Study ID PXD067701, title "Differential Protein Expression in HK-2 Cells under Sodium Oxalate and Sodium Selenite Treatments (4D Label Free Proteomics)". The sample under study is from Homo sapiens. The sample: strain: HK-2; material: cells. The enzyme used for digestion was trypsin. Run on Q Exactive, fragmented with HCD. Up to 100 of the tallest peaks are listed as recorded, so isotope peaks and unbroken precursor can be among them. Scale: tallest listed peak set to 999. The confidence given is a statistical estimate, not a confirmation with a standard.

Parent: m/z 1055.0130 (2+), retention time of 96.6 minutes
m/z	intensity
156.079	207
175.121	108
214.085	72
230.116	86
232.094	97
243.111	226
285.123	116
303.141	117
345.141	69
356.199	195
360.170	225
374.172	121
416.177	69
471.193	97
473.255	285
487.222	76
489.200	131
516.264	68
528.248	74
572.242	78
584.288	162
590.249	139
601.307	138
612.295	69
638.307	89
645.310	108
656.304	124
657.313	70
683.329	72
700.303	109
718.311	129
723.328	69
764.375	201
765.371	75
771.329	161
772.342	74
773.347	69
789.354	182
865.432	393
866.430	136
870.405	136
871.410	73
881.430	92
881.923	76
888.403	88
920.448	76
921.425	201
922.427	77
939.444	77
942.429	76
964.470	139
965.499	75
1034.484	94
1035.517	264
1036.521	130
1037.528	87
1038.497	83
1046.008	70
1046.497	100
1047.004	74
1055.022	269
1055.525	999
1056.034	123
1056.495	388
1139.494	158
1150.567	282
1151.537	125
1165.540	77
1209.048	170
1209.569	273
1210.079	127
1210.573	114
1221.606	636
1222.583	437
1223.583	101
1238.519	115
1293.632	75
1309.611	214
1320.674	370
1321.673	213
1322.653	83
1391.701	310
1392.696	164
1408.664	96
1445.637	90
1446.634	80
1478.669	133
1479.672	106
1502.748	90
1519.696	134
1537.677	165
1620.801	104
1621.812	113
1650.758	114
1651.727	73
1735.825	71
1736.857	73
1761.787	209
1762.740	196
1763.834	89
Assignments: 1221.606 [y(11)] | 865.432 [y(7)] | 1320.674 [y(12)] | 1391.701 [y(13)] | 473.255 [y(4)] | 1150.567 [y(10)] | 1035.517 [y(9)] | 360.170 [y(3)] | 1321.673 [y(12) M+1] | 156.079 [y(1)] | 764.375 [y(6)] | 789.354 [b(9)] | 1392.696 [y(13) M+1] | 584.288 [y(5)-NH3] | 771.329 [b(9)-H2O] | 964.470 [y(8)] | 590.249 [b(7)] | 601.307 [y(5)] | 866.430 [y(7) M+1] | 870.405 [b(10)-H2O] | 489.200 [b(6)] | 1036.521 [y(9) M+1] | 718.311 [b(8)] | 374.172 [b(5)] | 303.141 [y(2)] | 285.123 [b(4)-H2O] | 1621.812 [y(15) M+1] | 700.303 [b(8)-H2O] | 1620.801 [y(15)] | 1046.497 [p-NH3^2] | 232.094 [b(3)] | 471.193 [b(6)-H2O] | 1502.748 [y(14)-NH3] | 888.403 [b(10)] | 1037.528 [y(9) M+2] | 230.116 [int TQ] | 572.242 [b(7)-H2O] | 939.444 [y(18)^2] | 942.429 [b(11)-NH3] | 1047.004 [p-NH3^2 M+1] | 871.410 [b(10)-H2O M+1] | 214.085 [b(3)-H2O] | 1735.825 [y(16)] | 1046.008 [p-H2O^2] | 345.141 [int DTQ] | 416.177 [int ADTQ]
Match: SGSAADTQAVADAVTYQLGFH - almost certain, 99%
Elemental formula: C91H137N25O33
Bond coverage: 17 of 20
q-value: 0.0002
From protein: Proteasome subunit beta type-6 (PSMB6, P28072)
Location: 80-100
Neutral mass: 2108.011 Da
Termini: one end was not made by the enzyme